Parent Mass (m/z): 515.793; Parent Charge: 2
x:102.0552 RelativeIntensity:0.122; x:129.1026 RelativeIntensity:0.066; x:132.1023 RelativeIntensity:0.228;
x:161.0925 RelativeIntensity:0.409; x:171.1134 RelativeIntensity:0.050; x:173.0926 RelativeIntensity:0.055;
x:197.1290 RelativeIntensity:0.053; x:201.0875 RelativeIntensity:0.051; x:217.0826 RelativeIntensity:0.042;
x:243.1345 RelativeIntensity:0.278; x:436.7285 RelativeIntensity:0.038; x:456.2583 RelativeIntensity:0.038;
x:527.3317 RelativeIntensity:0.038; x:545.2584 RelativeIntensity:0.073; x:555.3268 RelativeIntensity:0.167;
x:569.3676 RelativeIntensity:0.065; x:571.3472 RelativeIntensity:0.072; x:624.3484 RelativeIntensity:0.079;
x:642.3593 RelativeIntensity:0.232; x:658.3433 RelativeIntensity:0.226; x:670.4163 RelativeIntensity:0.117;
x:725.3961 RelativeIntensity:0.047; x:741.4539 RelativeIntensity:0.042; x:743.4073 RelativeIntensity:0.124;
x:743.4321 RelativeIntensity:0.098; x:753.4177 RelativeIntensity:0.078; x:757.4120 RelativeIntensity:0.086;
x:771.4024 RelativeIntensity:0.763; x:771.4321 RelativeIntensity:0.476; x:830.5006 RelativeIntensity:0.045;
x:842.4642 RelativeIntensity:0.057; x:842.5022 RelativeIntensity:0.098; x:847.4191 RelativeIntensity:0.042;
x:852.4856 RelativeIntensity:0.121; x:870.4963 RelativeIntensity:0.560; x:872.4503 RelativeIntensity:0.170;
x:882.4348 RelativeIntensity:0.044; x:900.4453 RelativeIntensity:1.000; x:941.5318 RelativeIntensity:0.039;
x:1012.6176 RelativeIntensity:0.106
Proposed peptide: AETKDLLVAA
Probability correct: 0.99
Lower-ranked matches: -
PTMs: none; Formula: C45H79N11O16; Theoretical neutral mass: 1029.5706 Da; Matched intensity: 38%; Bonds covered: 6 of 9; Protein: Protein ELYS (AHCTF1, Q8WYP5); Position in protein: 1383-1392; Protein's organism: Homo sapiens
Fragment ions:
102.0552 imm. E
161.0925 y2
173.0926 a2
201.0875 b2
545.2584 b5
658.3433 b6
743.4321 a7
753.4177 b7-H2O
771.4321 b7
830.5006 y8
842.5022 a8
852.4856 b8-H2O
870.4963 b8
941.5318 b9

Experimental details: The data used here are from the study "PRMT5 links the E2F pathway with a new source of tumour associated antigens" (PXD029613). Sample organism: Homo sapiens. HLA class I complexes immunoprecipitated with W6/32 antibody, eluted with acetic acid, peptides separated on ProSwift RP-1S into two pooled fractions (even/odd), label-free, Orbitrap Fusion Lumos. Recorded for this sample: strain: HCT116; material: colon cancer cells. Which protease was used? None; the peptides were measured undigested. The instrument used was Orbitrap Fusion Lumos.